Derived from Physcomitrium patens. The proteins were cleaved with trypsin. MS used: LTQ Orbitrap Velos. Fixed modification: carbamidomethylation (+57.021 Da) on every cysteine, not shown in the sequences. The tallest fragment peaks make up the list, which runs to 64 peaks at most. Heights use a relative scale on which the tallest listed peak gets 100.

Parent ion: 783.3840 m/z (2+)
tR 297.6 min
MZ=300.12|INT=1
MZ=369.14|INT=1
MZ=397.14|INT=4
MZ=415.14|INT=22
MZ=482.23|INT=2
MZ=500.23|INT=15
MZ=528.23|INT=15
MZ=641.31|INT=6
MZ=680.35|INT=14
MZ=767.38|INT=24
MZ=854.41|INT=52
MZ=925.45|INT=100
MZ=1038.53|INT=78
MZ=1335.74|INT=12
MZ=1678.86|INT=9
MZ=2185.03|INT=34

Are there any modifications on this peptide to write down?
Yes, record cyclisation to pyroglutamate on the N-terminus.

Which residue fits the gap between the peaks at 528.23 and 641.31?
It works out to 113.08, which fits leucine or isoleucine (L/I) (residue mass 113.08).

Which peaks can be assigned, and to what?
y5 = 680.35, y6 +S = 767.38, y7 +S = 854.41, y8 +A = 925.45, y9 +I = 1038.53, b3 +(pyro)-QST = 300.12, b4 +D = 415.14, b5 +I = 528.23, b6 +I = 641.31, b4-H2O = 397.14, a5 = 500.23

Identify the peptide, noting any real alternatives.
1. (pyro)-QSTDIIASSPFNFR, near certain, 99%

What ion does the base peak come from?
Identity of m/z 925.45: y8 - the last 8 residues (ASSPFNFR), charge 1+.

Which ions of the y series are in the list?
y5, y6, y7, y8 and y9.